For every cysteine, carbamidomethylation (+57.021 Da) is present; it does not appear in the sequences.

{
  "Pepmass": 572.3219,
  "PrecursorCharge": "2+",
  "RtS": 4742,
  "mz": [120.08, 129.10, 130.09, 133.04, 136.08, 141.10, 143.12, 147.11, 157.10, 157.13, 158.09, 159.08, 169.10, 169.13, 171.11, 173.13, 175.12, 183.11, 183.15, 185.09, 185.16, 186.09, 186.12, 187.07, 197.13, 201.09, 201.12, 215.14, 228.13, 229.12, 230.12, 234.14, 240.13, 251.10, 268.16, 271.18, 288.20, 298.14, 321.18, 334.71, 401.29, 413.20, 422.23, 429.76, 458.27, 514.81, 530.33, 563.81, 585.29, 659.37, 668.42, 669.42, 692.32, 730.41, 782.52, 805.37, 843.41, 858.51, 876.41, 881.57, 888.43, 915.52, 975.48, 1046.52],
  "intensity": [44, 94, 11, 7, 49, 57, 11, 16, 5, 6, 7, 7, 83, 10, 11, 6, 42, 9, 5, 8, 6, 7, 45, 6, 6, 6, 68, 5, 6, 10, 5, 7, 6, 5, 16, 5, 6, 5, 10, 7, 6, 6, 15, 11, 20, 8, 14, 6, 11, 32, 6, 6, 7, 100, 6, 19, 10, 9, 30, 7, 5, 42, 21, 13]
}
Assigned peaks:
- 175.12: y1+ +R
- 288.20: y2+ +L
- 401.29: y3+ +L
- 530.33: y4+ +E
- 659.37: y5+ +E
- 730.41: y6+ +A
- 858.51: y7+ +K
- 429.76: y7++
- 915.52: y8+ +G
- 458.27: y8++
- 514.81: y9++ +L
- 229.12: b2+ +DL
- 158.09: y1-NH3+
- 271.18: y2-NH3+
- 201.12: a2+
- 563.81: p-NH3++
Peptide matches:
* DLGKAEELLR | 99%
Theoretical neutral mass: 1142.6295 Da
Error: -0.3 ppm
Intensity explained: 34%
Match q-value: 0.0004
Neutral mass: 1142.629 Da

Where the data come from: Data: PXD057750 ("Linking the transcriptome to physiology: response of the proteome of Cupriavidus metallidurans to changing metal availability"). Taxon: Cupriavidus metallidurans CH34. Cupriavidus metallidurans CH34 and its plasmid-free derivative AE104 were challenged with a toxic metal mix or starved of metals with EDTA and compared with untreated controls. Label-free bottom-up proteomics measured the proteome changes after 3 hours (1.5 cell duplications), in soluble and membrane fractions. Sample conditions: medium: Tris-buffered mineral salt medium with sodium gluconate. Proteins were cut into peptides with trypsin. Spectra were acquired by HCD fragmentation; the instrument was Orbitrap Exploris 480.